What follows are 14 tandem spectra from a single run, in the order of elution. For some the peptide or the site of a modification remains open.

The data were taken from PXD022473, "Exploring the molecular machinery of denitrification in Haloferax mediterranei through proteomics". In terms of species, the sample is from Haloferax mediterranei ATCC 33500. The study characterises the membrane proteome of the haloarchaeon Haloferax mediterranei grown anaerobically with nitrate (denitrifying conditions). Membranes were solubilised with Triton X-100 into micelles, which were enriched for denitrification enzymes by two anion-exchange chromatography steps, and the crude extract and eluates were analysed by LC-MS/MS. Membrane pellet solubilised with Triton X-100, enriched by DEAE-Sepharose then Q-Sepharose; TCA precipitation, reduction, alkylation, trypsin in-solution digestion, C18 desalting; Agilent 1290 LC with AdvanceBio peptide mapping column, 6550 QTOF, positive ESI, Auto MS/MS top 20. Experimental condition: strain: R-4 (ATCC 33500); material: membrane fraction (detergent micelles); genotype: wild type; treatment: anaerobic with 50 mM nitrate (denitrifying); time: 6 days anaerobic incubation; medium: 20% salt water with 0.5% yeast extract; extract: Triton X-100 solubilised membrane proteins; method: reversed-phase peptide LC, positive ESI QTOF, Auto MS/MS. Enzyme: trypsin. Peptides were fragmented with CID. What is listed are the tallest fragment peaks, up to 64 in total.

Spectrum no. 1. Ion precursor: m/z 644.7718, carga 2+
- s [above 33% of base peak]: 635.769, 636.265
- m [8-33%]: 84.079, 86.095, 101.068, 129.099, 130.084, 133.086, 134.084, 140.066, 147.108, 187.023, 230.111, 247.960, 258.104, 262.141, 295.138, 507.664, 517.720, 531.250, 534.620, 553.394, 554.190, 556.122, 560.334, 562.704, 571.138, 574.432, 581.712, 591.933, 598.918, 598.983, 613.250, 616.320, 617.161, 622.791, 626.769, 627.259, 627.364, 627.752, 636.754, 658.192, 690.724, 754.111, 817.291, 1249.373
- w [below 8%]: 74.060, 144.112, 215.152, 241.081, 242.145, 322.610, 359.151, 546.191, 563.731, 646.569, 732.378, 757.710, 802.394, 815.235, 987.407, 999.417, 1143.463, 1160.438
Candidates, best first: unassigned

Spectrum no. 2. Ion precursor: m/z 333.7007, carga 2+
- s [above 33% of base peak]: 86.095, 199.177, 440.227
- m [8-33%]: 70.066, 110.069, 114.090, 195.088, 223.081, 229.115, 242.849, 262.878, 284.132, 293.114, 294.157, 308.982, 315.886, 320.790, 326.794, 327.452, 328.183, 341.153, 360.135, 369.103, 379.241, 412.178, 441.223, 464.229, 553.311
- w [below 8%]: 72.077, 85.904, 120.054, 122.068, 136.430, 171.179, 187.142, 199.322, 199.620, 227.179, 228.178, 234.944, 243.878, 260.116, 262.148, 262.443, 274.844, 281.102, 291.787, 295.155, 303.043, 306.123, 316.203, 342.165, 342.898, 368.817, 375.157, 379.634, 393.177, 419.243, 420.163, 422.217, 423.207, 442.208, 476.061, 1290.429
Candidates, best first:
1. LLVGHGA - strong
Calculated monoisotopic mass: 665.3861 Da
What each peak is:
| m/z | ion |
|---|---|
| 284.132 | y(3) |
| 341.153 | y(4) |
| 440.227 | y(5) |
| 553.311 | y(6) |
| 227.179 | b(2) |
| 199.177 | a(2) |
| 195.088 | GH internal |
| 294.157 | VGH internal |
| 86.095 | immonium L/I |
| 110.069 | immonium H |

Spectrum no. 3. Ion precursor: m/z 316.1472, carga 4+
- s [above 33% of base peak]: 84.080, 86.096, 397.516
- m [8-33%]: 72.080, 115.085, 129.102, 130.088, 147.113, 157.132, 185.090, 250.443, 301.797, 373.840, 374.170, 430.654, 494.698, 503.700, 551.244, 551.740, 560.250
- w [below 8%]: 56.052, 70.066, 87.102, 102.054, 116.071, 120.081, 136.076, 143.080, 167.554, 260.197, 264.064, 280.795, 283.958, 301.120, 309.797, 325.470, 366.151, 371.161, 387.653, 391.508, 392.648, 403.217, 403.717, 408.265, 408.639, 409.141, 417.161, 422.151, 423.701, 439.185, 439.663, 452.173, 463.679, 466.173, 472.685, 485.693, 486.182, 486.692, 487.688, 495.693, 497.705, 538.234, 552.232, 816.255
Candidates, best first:
1. AAIEEYGTELK and a calcium ion in place of two protons (+37.947 Da), position not fixed by the fragments - strong
What each peak is:
| m/z | ion |
|---|---|
| 147.113 | y(1) |
| 260.197 | y(2) |
| 439.185 | y(7)(2+) |
| 503.700 | y(8)(2+) |
| 560.250 | y(9)(2+) |
| 143.080 | b(2) |
| 129.102 | y(1)-18 |
| 130.088 | y(1)-17 |
| 494.698 | y(8)-18(2+) |
| 551.244 | y(9)-18(2+) |
| 551.740 | y(9)-17(2+) |
| 115.085 | a(2) |
| 84.080 | immonium K-17 |
| 86.096 | immonium L/I |
| 102.054 | immonium E |
| 136.076 | immonium Y |

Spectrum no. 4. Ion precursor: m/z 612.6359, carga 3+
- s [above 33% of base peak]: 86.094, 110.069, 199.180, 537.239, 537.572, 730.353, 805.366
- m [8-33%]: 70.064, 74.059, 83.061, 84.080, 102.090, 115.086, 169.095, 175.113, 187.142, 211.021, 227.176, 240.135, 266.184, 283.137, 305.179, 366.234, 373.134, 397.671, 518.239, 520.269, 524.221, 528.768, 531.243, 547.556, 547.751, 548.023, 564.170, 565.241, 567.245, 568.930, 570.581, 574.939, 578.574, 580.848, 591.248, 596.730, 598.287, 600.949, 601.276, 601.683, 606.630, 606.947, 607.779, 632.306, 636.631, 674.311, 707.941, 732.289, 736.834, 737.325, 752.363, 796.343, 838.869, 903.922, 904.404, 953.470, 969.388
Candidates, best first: no confident match

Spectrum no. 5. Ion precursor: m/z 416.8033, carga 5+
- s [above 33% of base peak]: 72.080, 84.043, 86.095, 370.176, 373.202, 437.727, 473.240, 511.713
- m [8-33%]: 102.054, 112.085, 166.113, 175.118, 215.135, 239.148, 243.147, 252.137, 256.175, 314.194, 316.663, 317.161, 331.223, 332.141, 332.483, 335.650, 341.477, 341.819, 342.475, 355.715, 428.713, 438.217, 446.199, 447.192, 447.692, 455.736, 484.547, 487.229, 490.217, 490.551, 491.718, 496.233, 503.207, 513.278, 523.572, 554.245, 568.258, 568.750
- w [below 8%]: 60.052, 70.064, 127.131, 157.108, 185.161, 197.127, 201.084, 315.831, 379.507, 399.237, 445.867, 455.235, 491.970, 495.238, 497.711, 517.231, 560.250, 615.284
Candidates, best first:
1. VREQVENELAELEGDRR + a potassium ion in place of a proton (+37.956 Da) (site open) - strong
What each peak is:
| m/z | ion |
|---|---|
| 175.118 | y(1) |
| 331.223 | y(2) |
| 166.113 | y(2)(2+) |
| 252.137 | y(4)(2+) |
| 316.663 | y(5)(2+) |
| 373.202 | y(6)(2+) |
| 437.727 | y(7)(2+) |
| 473.240 | y(8)(2+) |
| 315.831 | y(8)(3+) |
| 490.217 | y(12)(3+) |
| 256.175 | b(2) |
| 513.278 | b(4) |
| 447.192 | b(7)(2+) |
| 511.713 | b(8)(2+) |
| 568.258 | b(9)(2+) |
| 157.108 | y(1)-18 |
| 314.194 | y(2)-17 |
| 615.284 | y(5)-17 |
| 428.713 | y(7)-18(2+) |
| 239.148 | b(2)-17 |
| 503.207 | b(8)-17(2+) |
| 72.080 | immonium V |
| 84.043 | immonium E-18 |
| 86.095 | immonium L/I |
| 102.054 | immonium E |
| 112.085 | immonium R-17 |
| 447.692 | b(7)(2+) isotope |

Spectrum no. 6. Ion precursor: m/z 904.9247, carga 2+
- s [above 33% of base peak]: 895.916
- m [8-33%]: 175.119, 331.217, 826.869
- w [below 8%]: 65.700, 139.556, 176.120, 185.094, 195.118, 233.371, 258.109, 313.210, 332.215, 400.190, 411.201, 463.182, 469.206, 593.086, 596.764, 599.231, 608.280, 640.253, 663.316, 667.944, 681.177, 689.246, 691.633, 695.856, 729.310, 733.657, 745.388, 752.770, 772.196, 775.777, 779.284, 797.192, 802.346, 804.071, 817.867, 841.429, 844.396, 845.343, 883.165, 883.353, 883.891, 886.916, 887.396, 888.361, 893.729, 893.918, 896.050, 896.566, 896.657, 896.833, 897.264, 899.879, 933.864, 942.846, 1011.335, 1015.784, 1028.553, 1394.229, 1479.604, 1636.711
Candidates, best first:
1. EQVENELAELEGDRR and a sodium ion in place of a proton (+21.982 Da), position not fixed by the fragments - very weak
What each peak is:
| m/z | ion |
|---|---|
| 175.119 | y(1) |
| 331.217 | y(2) |
| 745.388 | y(6) |
| 258.109 | b(2) |
| 729.310 | b(6) |
| 817.867 | b(14)(2+) |
| 313.210 | y(2)-18 |
| 895.916 | parent-18(2+) |

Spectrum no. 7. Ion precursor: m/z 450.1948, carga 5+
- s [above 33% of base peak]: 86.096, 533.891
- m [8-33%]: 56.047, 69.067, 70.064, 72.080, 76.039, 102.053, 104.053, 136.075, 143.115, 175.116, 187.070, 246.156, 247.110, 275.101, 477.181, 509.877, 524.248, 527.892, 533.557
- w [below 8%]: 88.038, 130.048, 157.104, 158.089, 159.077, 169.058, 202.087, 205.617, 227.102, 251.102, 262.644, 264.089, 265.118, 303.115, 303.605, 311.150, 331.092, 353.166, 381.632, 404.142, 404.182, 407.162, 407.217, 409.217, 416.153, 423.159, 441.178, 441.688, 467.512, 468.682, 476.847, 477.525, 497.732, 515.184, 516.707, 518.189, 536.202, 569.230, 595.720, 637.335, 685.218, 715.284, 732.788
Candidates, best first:
1. EYEGGIAVGSHDPEMIDYAR, carrying a potassium ion in place of a proton (+37.956 Da) at an undetermined site - weak
What each peak is:
| m/z | ion |
|---|---|
| 175.116 | y(1) |
| 246.156 | y(2) |
| 409.217 | y(3) |
| 524.248 | y(4) |
| 637.335 | y(5) |
| 516.707 | y(8)(2+) |
| 476.847 | y(12)(3+) |
| 509.877 | y(13)(3+) |
| 533.557 | y(14)(3+) |
| 536.202 | b(5) |
| 158.089 | y(1)-17 |
| 275.101 | b(2)-18 |
| 404.142 | b(3)-18 |
| 518.189 | b(5)-18 |
| 102.053 | a(1) |
| 265.118 | a(2) |
| 159.077 | EG-28 internal |
| 169.058 | EG-18 internal |
| 187.070 | EG internal |
| 70.064 | immonium P |
| 72.080 | immonium V |
| 86.096 | immonium L/I |
| 88.038 | immonium D |
| 104.053 | immonium M |
| 136.075 | immonium Y |
| 477.181 | y(12)(3+) isotope |
| 533.891 | y(14)(3+) isotope |

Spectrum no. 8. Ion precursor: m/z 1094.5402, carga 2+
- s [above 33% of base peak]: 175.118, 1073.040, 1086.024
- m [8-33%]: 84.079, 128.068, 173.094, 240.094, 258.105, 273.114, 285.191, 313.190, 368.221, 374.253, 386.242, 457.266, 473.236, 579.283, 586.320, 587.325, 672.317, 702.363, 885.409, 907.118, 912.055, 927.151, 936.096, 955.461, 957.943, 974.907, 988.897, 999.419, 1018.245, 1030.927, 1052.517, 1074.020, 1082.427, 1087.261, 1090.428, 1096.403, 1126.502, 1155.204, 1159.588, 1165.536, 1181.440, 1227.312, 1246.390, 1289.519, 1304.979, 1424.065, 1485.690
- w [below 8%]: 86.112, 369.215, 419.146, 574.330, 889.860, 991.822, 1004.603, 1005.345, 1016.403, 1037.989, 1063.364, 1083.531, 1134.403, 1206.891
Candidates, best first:
1. IK(carb)TAEQEADDIVEEAEAKR - very weak
2. (carb)-IKTAEQEADDIVEEAEAKR - very weak
The fragments leave the site open.
What each peak is (top candidate):
| m/z | ion |
|---|---|
| 175.118 | y(1) |
| 374.253 | y(3) |
| 574.330 | y(5) |
| 1159.588 | y(10) |
| 1037.989 | y(18)(2+) |
| 285.191 | b(2) |
| 386.242 | b(3) |
| 586.320 | b(5) |
| 1485.690 | b(13) |
| 369.215 | b(3)-17 |
| 1126.502 | b(10)-18 |
| 1086.024 | parent-17(2+) |
| 473.236 | K(carb)TAE internal |
| 84.079 | immonium K-17 |

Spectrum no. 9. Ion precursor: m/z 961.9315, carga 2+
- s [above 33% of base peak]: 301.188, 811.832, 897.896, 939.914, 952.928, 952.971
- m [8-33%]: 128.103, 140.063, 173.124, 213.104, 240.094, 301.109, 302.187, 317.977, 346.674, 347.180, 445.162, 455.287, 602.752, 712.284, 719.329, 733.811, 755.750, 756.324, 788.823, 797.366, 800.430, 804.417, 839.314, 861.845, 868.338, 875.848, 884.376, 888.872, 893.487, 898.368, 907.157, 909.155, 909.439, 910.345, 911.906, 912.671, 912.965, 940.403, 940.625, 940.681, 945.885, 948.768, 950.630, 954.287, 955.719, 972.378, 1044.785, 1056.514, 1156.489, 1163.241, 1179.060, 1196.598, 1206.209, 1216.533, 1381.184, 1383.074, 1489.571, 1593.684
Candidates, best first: unknown

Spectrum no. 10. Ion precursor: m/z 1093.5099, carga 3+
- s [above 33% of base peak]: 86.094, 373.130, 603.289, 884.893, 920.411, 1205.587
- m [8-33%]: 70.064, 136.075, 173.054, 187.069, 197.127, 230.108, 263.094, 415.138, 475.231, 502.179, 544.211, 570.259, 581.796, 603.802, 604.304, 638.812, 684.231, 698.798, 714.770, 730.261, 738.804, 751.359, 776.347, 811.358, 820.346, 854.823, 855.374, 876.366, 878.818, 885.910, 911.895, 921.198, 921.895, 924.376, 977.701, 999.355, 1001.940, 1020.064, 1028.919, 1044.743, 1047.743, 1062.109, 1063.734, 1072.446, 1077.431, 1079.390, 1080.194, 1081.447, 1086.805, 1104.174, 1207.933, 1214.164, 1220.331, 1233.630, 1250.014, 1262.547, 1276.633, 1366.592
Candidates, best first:
1. LLEAGDHWTSDIEDGEAYAPWKDFVQDK(carb) - very weak
What each peak is:
| m/z | ion |
|---|---|
| 1205.587 | y(9) |
| 1276.633 | y(10) |
| 638.812 | y(10)(2+) |
| 884.893 | b(16)(2+) |
| 920.411 | b(17)(2+) |
| 1001.940 | b(18)(2+) |
| 776.347 | y(6)-18 |
| 811.358 | b(15)-18(2+) |
| 70.064 | immonium P |
| 86.094 | immonium L/I |
| 136.075 | immonium Y |

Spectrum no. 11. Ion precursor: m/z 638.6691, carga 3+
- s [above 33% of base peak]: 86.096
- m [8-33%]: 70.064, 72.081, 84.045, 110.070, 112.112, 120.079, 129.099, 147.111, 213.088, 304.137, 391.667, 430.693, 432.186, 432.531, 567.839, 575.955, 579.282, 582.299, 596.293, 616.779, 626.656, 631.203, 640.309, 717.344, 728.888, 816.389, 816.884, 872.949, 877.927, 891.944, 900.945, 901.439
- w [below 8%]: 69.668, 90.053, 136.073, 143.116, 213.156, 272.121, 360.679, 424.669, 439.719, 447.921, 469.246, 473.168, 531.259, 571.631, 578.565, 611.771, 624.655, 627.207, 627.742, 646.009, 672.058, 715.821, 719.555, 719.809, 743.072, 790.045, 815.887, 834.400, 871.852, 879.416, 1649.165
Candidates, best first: no peptide assigned

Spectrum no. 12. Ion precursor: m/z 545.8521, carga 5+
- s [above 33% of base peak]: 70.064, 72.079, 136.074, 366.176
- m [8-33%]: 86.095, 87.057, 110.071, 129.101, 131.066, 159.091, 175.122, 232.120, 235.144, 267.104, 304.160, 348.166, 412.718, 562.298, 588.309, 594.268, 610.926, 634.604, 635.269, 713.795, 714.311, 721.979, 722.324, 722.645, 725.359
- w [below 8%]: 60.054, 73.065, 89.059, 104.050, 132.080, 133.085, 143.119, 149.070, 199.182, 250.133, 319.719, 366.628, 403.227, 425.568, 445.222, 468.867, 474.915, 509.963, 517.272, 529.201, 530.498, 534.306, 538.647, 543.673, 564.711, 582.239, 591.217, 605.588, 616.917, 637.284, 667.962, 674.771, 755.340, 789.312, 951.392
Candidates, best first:
1. HEVPVYVASWMTGVADELDANVER, carrying a calcium ion in place of two protons (+37.947 Da) at an undetermined site - weak
What each peak is:
| m/z | ion |
|---|---|
| 175.122 | y(1) |
| 304.160 | y(2) |
| 403.227 | y(3) |
| 517.272 | y(4) |
| 588.309 | y(5) |
| 951.392 | y(17)(2+) |
| 267.104 | b(2) |
| 366.176 | b(3) |
| 232.120 | b(4)(2+) |
| 562.298 | b(5) |
| 725.359 | b(6) |
| 412.718 | b(7)(2+) |
| 250.133 | y(4)-18(2+) |
| 348.166 | b(3)-18 |
| 445.222 | b(4)-18 |
| 534.306 | a(5) |
| 70.064 | immonium P |
| 72.079 | immonium V |
| 86.095 | immonium L/I |
| 87.057 | immonium N |
| 104.050 | immonium M |
| 110.071 | immonium H |
| 136.074 | immonium Y |
| 159.091 | immonium W |

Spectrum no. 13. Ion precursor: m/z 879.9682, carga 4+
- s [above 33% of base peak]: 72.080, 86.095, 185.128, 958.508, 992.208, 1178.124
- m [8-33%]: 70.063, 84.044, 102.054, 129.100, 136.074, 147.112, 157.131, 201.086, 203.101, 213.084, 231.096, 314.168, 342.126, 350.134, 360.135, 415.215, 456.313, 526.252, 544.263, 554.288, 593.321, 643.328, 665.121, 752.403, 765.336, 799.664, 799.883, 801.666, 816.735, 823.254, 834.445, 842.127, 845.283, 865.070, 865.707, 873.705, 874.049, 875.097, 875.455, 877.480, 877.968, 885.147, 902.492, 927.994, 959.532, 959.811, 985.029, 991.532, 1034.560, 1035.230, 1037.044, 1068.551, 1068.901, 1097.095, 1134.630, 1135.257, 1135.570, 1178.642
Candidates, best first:
1. LAETEVGYEGISSVLLTHLHLDHVSDLMPLVK isolated at M+1 - strong
Calculated monoisotopic mass: 3514.8382 Da
What each peak is:
| m/z | ion |
|---|---|
| 147.112 | y(1) |
| 456.313 | y(4) |
| 902.492 | y(8) |
| 752.403 | y(13)(2+) |
| 877.480 | y(15)(2+) |
| 927.994 | y(16)(2+) |
| 842.127 | y(23)(3+) |
| 885.147 | y(24)(3+) |
| 958.508 | y(26)(3+) |
| 991.532 | y(27)(3+) |
| 1034.560 | y(28)(3+) |
| 185.128 | b(2) |
| 314.168 | b(3) |
| 415.215 | b(4) |
| 544.263 | b(5) |
| 643.328 | b(6) |
| 129.100 | y(1)-18 |
| 526.252 | b(5)-18 |
| 157.131 | a(2) |
| 875.455 | parent-17(4+) |
| 201.086 | AE internal |
| 203.101 | ET-28 internal |
| 231.096 | ET internal |
| 350.134 | GYE internal |
| 70.063 | immonium P |
| 72.080 | immonium V |
| 84.044 | immonium E-18 |
| 86.095 | immonium L/I |
| 102.054 | immonium E |
| 136.074 | immonium Y |

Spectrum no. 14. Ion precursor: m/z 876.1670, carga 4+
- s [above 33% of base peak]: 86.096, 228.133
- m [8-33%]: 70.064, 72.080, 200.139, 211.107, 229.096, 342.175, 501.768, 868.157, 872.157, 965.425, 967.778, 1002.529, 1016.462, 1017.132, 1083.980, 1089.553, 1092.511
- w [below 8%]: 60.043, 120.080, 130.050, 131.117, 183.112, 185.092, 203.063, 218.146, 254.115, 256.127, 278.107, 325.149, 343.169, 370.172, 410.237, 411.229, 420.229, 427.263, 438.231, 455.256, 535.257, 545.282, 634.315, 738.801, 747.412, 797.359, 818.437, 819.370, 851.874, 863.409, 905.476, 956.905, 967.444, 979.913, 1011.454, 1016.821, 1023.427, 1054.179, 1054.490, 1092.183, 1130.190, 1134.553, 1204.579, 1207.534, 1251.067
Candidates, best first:
1. LNNLFYNVEVVEDAGVDPASIDSPSALVDAMAK and a calcium ion in place of two protons (+37.947 Da), position not fixed by the fragments - weak
What each peak is:
| m/z | ion |
|---|---|
| 420.229 | y(4) |
| 535.257 | y(5) |
| 634.315 | y(6) |
| 747.412 | y(7) |
| 818.437 | y(8) |
| 905.476 | y(9) |
| 1002.529 | y(10) |
| 501.768 | y(10)(2+) |
| 1089.553 | y(11) |
| 545.282 | y(11)(2+) |
| 1204.579 | y(12) |
| 228.133 | b(2) |
| 342.175 | b(3) |
| 455.256 | b(4) |
| 211.107 | b(2)-17 |
| 325.149 | b(3)-17 |
| 438.231 | b(4)-17 |
| 200.139 | a(2) |
| 427.263 | a(4) |
| 185.092 | SP internal |
| 256.127 | PAS internal |
| 60.043 | immonium S |
| 70.064 | immonium P |
| 72.080 | immonium V |
| 86.096 | immonium L/I |
| 120.080 | immonium F |